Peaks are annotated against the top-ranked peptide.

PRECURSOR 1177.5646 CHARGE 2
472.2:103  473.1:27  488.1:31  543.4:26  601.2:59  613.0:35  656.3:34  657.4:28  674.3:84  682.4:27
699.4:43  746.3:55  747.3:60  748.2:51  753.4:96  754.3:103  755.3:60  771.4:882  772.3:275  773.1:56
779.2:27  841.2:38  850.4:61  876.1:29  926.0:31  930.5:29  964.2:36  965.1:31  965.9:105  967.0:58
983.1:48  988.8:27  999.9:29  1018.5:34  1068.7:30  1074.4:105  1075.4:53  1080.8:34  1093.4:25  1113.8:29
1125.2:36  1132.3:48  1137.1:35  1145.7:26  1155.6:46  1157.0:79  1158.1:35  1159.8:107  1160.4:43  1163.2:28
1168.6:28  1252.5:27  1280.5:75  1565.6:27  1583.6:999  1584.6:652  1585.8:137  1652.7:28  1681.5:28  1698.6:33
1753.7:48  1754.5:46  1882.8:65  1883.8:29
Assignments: y4 = 472.2; y4 isotope = 473.1; y5 = 601.2; b6 = 656.3; b7-H2O = 753.4; b7-NH3 = 754.3; b7-NH3 isotope = 755.3; b7 = 771.4; b7 isotope = 772.3; y8 = 930.5; y10 = 1074.4; y10 isotope = 1075.4; parent-H2O(2+) = 1168.6; a11 = 1252.5; b11 = 1280.5; y14-H2O = 1565.6; y14 = 1583.6; y14 isotope = 1584.6; y15-NH3 = 1681.5; y15 = 1698.6; b16 = 1753.7; b16 isotope = 1754.5; b17 = 1882.8; b17 isotope = 1883.8
Match: RLSLVSN[+0.9840]GC[+57.0215]YEGSLSEEPSIR
Confidence in the match: fairly confident, 90%
Mods: deamidation on N7 and carbamidomethylation on C9 | Elemental formula: C98H160N28O37S | Precursor error: -3.1 ppm | Intensity explained: 68% | Cleavages seen: 6 of 20 | Protein: NMDA receptor synaptonuclear signaling and neuronal migration factor (NSMF, Q6X4W1) | Residues: 70-90 | Species: Homo sapiens | Stretches of unproven order: R1-S6, G8-E11, G12-S13, L14-E16, P18-R21

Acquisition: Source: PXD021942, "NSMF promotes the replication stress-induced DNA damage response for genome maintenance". Sample organism: Homo sapiens. Sample details: strain: HEK293T; material: cell lysate; extract: FLAG-M2 immunoprecipitation, in-gel digest. Protein digestion was performed with trypsin. Instrument: Orbitrap Fusion Lumos, CID. Expect fragment mass errors of up to 0.5 m/z.